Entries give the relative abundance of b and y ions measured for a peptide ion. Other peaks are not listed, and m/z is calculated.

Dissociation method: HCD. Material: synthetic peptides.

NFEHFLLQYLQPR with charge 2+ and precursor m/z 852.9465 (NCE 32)
175.12   6.1% <y1>
262.12   24.4% <b2>
272.17   37.1% <y2>
391.16   18.7% <b3>
400.23   19.4% <y3>
513.31   15.1% <y4>
528.22   42.6% <b4>
657.87   39.3% <y10 2+>
675.29   38.6% <b5>
676.38   28.6% <y5>
722.39   5.3% <y11 2+>
788.37   25.9% <b6>
795.92   4.5% <y12 2+>
804.44   56.7% <y6>
901.46   13.7% <b7>
917.52   78.1% <y7>
1029.52   8.9% <b8>
1030.60   98.3% <y8>
1177.67   100.0% <y9>
1192.58   5.4% <b9>
1305.66   4.5% <b10>
1314.73   39.6% <y10>
1433.72   4.8% <b11>
1443.77   13.8% <y11>

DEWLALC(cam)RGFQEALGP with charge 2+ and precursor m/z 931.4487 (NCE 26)
116.07   33.8% <y1>
173.09   86.0% <y2>
245.08   7.0% <b2>
286.18   24.9% <y3>
357.21   7.0% <y4>
431.16   43.3% <b3>
486.26   4.8% <y5>
544.24   22.0% <b4>
614.31   5.1% <y6>
615.28   28.1% <b5>
688.82   28.0% <b11 2+>
728.36   13.8% <b6>
753.35   100.0% <b12 2+>
788.86   55.9% <b13 2+>
845.41   7.2% <b14 2+>
873.92   8.9% <b15 2+>
888.39   3.1% <b7>
974.51   4.2% <y9>
1044.49   12.1% <b8>
1101.51   5.9% <b9>
1134.54   12.7% <y10>
1247.62   7.6% <y11>
1248.58   24.2% <b10>
1318.66   10.2% <y12>
1376.64   7.7% <b11>
1505.68   3.3% <b12>
1576.72   6.4% <b13>

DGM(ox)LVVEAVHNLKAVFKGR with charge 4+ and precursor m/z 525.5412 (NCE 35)
173.06   16.6% <b2>
175.12   5.1% <y1>
180.62   0.8% <y3 2+>
232.14   10.0% <y2>
254.16   7.6% <y4 2+>
269.17   0.3% <y7 3+>
303.69   6.2% <y5 2+>
320.09   100.0% <b3>
339.21   11.2% <y6 2+>
360.24   10.9% <y3>
390.57   21.7% <y10 3+>
403.26   5.8% <y7 2+>
423.59   6.7% <y11 3+>
433.18   14.1% <b4>
447.27   19.7% <y12 3+>
459.80   3.9% <y8 2+>
490.28   22.9% <y13 3+>
507.30   29.1% <y4>
516.82   19.2% <y9 2+>
523.31   89.5% <y14 3+>
532.24   4.6% <b5>
556.33   45.1% <y15 3+>
585.35   46.5% <y10 2+>
594.02   22.5% <y16 3+>
606.37   10.0% <y5>
634.88   16.7% <y11 2+>
643.04   2.0% <y17 3+>
670.40   40.3% <y12 2+>
677.41   14.4% <y6>
734.92   70.6% <y13 2+>
784.46   60.6% <y14 2+>
805.50   5.0% <y7>
833.99   9.7% <y15 2+>
890.53   0.9% <y16 2+>
918.59   2.8% <y8>
1032.63   3.8% <y9>
1169.69   1.0% <y10>

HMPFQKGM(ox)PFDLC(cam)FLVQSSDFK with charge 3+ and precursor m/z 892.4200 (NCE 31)
147.11   16.5% <y1>
269.11   100.0% <b2>
294.18   23.0% <y2>
409.21   4.1% <y3>
496.24   10.3% <y4>
583.27   20.6% <y5>
711.33   18.9% <y6>
810.40   17.6% <y7>
851.91   4.5% <y14 2+>
923.48   12.5% <y8>
1070.55   13.1% <y9>
1230.58   8.1% <y10>
1343.67   7.2% <y11>
1702.81   4.9% <y14>

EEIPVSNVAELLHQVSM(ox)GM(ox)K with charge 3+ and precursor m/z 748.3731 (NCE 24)
147.11   0.8% <y1>
259.09   32.2% <b2>
351.17   0.5% <y3>
372.18   9.6% <b3>
531.76   0.3% <y9 2+>
568.30   0.4% <b5>
585.24   1.1% <y5>
588.30   0.7% <y10 2+>
684.31   0.5% <y6>
688.34   2.9% <y12 2+>
737.87   1.9% <y13 2+>
794.89   2.5% <y14 2+>
812.36   0.8% <y7>
838.41   14.1% <y15 2+>
887.94   4.9% <y16 2+>
936.47   100.0% <y17 2+>
949.42   0.8% <y8>
993.01   5.8% <y18 2+>
1175.59   0.3% <y10>
1375.67   0.5% <y12>

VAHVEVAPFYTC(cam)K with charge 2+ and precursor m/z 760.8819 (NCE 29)
147.11   7.8% <y1>
171.11   1.3% <b2>
307.14   25.3% <y2>
308.17   100.0% <b3>
402.22   2.8% <b8 2+>
407.24   24.1% <b4>
408.19   26.6% <y3>
408.19   26.6% <y6 2+>
536.28   33.7% <b5>
571.25   13.9% <y4>
635.35   18.9% <b6>
675.83   53.6% <y11 2+>
706.39   24.7% <b7>
711.35   8.2% <y12 2+>
718.32   3.2% <y5>
815.38   58.3% <y6>
886.41   35.9% <y7>
950.51   6.1% <b9>
985.48   20.4% <y8>
1113.57   3.7% <b10>
1114.52   59.8% <y9>
1213.59   38.7% <y10>
1214.62   9.5% <b11>
1350.65   1.3% <y11>

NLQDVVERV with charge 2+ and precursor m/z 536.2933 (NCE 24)
118.09   0.4% <y1>
228.13   34.4% <b2>
274.19   6.1% <y2>
356.19   15.6% <b3>
403.23   13.7% <y3>
422.73   19.6% <y7 2+>
471.22   9.0% <b4>
477.75   8.9% <b8 2+>
479.27   13.1% <y8 2+>
502.30   29.3% <y4>
570.29   8.6% <b5>
601.37   16.5% <y5>
669.36   2.5% <b6>
716.39   64.0% <y6>
798.40   0.8% <b7>
844.45   100.0% <y7>
957.54   1.0% <y8>

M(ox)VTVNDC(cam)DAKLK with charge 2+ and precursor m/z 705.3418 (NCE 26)
147.11   15.1% <y1>
247.11   49.0% <b2>
260.20   15.4% <y2>
348.16   31.4% <b3>
459.33   13.2% <y4>
582.29   38.4% <y10 2+>
734.39   28.7% <y6>
963.46   68.1% <y8>
1062.52   35.1% <y9>
1163.57   100.0% <y10>

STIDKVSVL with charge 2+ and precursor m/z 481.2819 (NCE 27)
132.10   100.0% <y1>
189.09   84.4% <b2>
231.17   16.6% <y2>
302.17   1.9% <b3>
318.20   1.9% <y3>
322.68   0.5% <b6 2+>
366.20   3.9% <b7 2+>
387.24   17.1% <y7 2+>
415.73   2.7% <b8 2+>
417.20   6.8% <b4>
417.27   2.6% <y4>
437.77   4.1% <y8 2+>
545.29   4.9% <b5>
545.37   14.0% <y5>
644.36   16.9% <b6>
660.39   76.1% <y6>
731.39   38.2% <b7>
773.48   80.4% <y7>
830.46   21.1% <b8>
874.52   1.9% <y8>

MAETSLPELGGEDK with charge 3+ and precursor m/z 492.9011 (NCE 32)
147.11   18.0% <y1>
203.08   19.7% <b2>
262.14   34.6% <y2>
309.66   3.2% <y6 2+>
332.13   14.6% <b3>
391.18   3.7% <y3>
422.71   90.8% <y8 2+>
433.18   5.7% <b4>
448.20   17.8% <y4>
505.23   100.0% <y5>
618.31   98.3% <y6>
633.29   20.3% <b6>
730.34   5.3% <b7>
747.35   44.6% <y7>
844.40   62.9% <y8>
859.39   2.1% <b8>